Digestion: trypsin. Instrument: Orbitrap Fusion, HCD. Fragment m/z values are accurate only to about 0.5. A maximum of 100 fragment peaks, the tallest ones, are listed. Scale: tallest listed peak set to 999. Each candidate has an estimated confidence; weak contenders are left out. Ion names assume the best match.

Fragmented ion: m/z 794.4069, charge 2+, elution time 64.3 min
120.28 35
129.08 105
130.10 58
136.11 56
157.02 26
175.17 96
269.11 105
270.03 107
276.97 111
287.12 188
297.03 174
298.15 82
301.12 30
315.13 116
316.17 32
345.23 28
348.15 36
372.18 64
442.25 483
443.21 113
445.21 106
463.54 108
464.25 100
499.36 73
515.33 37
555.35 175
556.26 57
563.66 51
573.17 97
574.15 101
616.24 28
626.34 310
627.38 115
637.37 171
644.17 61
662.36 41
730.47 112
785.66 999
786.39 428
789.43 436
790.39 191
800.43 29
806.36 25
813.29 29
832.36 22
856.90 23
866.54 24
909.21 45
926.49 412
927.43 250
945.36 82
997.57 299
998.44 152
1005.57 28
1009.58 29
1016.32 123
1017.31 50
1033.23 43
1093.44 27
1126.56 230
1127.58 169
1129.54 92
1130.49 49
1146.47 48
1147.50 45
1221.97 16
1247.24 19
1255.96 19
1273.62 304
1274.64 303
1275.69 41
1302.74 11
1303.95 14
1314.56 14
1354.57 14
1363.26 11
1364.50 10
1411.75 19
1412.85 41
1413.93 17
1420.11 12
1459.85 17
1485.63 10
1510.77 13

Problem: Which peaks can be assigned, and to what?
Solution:
y1 175.17
y3 345.23
y4 442.25
y5 555.35
y6 626.34
y7 789.43
y8 926.49
y8 2+ 464.25
y9 997.57
y9 2+ 499.36
y10 1126.56
y11 1273.62
y11 2+ 637.37
y12 2+ 730.47
b2 315.13
b5 662.36
b9 1146.47
y1-H2O 157.02
b2-H2O 297.03
b3-NH3 445.21
b4-H2O 573.17
b4-NH3 574.15
b5-H2O 644.17
b7-NH3 945.36
b8-NH3 1016.32
b9-NH3 1129.54
a2 287.12
prec-H2O 2+ 785.66
prec-NH3 2+ 786.39
Y immonium 136.11
y4 isotope 443.21
y5 isotope 556.26
y6 isotope 627.38
y7 isotope 790.39
y8 isotope 927.43
y9 isotope 998.44
b8-NH3 isotope 1017.31
y10 isotope 1127.58
b9-NH3 isotope 1130.49
y11 isotope 1274.64

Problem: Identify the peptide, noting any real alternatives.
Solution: QWFEAHYALPLGR
Estimated confidence: 99%
Runners-up: n/a

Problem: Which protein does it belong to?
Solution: Small ribosomal subunit protein eS8 (rps8, Q7SYU0), residues 111 to 123 (shared; other genes: 1).

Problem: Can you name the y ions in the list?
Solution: y1, y3, y4, y5, y6, y7, y8, y9, y10, y11 and y12.

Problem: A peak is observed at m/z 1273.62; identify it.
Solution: m/z 1273.62 corresponds to y11, i.e. the last 11 residues (FEAHYALPLGR), charge 1+.

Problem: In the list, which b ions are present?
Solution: b2, b5 and b9.